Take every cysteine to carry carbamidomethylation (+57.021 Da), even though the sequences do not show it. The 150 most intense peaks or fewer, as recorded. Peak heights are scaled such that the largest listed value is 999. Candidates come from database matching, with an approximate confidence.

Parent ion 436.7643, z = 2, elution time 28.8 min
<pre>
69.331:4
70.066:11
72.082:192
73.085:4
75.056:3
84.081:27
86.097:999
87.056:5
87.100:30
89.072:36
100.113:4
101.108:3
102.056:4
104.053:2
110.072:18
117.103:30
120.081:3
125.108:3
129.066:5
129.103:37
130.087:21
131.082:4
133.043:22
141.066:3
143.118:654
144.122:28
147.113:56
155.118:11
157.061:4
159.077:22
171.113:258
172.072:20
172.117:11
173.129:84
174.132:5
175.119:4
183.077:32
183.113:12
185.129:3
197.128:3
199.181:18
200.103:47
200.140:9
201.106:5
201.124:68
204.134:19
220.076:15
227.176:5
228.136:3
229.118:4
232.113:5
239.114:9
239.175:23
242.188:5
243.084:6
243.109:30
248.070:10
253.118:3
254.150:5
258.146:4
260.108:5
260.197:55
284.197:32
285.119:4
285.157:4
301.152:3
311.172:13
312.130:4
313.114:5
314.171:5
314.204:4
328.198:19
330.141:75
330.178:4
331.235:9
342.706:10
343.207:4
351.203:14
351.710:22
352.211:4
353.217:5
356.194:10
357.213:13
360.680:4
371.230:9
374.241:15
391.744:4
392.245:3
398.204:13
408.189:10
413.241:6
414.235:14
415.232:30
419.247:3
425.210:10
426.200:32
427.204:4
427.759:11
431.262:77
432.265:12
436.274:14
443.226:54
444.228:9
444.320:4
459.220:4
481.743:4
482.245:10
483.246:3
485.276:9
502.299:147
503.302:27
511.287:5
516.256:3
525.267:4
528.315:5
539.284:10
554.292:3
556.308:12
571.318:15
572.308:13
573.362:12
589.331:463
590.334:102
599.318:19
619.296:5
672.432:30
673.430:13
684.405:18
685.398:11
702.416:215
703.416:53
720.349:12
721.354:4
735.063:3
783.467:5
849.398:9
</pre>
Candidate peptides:
1. GLLSAGNIK, probability 0.99
Elemental formula: C38H69N11O12
Calculated monoisotopic mass: 871.5127 Da
Error: +1.5 ppm
Bonds covered: 7 of 8
Protein: Inositol 2-dehydrogenase (iolG, A0A6L9JH77)
Protein's organism: Photorhabdus laumondii
Order not fixed by the main ion series: G1-L2
Peak assignments: 147.113: y1, 260.197: y2, 374.241: y3, 431.262: y4, 502.299: y5, 589.331: y6, 702.416: y7, 351.710: y7 2+, 171.113: b2, 284.197: b3, 371.230: b4, 129.103: y1-H2O, 130.087: y1-NH3, 242.188: y2-H2O, 357.213: y3-NH3, 414.235: y4-NH3, 485.276: y5-NH3, 571.318: y6-H2O, 572.308: y6-NH3, 684.405: y7-H2O, 342.706: y7-H2O 2+, 353.217: b4-H2O, 143.118: a2, 427.759: parent-H2O 2+, 129.066: internal-AG, 131.082: internal-SA-CO, 141.066: internal-SA-H2O, 159.077: internal-SA, 172.072: internal-GN, 173.129: internal-LS-CO, 183.113: internal-LS-H2O, 199.181: internal-LL-CO, 200.140: internal-NI-CO, 201.124: internal-LS, 227.176: internal-LL, 228.136: internal-NI, 243.109: internal-AGN, 285.157: internal-GNI, 314.204: internal-LLS, 330.141: internal-SAGN, 356.194: internal-AGNI, 84.081: imm(K-NH3), 86.097: imm(L/I), 87.056: imm(N), 101.108: imm(K), 87.100: imm(L/I) 13C, 144.122: a2 13C, 172.117: b2 13C, 174.132: internal-LS-CO 13C, 343.207: y7-H2O 2+ 13C, 352.211: y7 2+ 13C, 432.265: y4 13C, 503.302: y5 13C, 590.334: y6 13C, 685.398: y7-H2O 13C, 703.416: y7 13C
Looks chimeric with: VCSLETHMFGK, 3+, precursor 436.87. Ions: 204.134: y2, 260.108: b2, 351.203: y3, 482.245: y4, 619.296: y5, 720.349: y6, 849.398: y7

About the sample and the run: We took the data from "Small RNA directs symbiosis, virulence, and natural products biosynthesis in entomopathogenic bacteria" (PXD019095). organism=Photorhabdus laumondii. The protease used was trypsin. Instrument = Q Exactive.